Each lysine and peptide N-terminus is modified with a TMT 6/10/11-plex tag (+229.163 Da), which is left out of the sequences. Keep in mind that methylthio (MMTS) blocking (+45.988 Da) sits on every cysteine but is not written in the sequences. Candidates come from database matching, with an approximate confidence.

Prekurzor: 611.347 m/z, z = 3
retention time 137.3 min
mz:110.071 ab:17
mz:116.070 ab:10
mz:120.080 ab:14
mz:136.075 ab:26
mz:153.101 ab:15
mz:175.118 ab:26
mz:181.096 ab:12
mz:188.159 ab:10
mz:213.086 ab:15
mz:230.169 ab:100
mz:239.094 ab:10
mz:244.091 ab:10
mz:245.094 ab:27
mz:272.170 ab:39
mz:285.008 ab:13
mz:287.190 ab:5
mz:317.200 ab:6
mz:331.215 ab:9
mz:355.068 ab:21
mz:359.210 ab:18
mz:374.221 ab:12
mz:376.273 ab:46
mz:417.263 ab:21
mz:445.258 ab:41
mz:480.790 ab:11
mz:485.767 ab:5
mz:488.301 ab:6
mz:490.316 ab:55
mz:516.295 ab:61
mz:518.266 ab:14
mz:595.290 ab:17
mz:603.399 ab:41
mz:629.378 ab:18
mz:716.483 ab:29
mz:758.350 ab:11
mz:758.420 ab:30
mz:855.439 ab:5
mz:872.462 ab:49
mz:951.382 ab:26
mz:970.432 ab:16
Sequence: SGAALENPM[Oxidation]LLNK
Confidence in the match: firm, 99%
Monoisotopic mass: 1831.0279 Da | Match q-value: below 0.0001 | Measured neutral mass: 1831.019 Da
Peaks accounted for:
* 376.273 = y(1)
* 490.316 = y(2)
* 603.399 = y(3)
* 716.483 = y(4)
* 480.790 = y(6)^2
* 317.200 = b(1)
* 374.221 = b(2)
* 445.258 = b(3)
* 516.295 = b(4)
* 629.378 = b(5)
* 758.420 = b(6)
* 872.462 = b(7)
* 855.439 = b(7)-17
* 417.263 = a(3)
* 488.301 = a(4)
* 244.091 = int. EN
* 245.094 = int. PM[Oxidation]
* 230.169 = whole tag

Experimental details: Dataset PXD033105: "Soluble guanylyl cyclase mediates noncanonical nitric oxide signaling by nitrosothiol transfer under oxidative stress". The study's record names Mus musculus and Rattus norvegicus. The digestion used trypsin. The mass spectrometer was Q Exactive HF.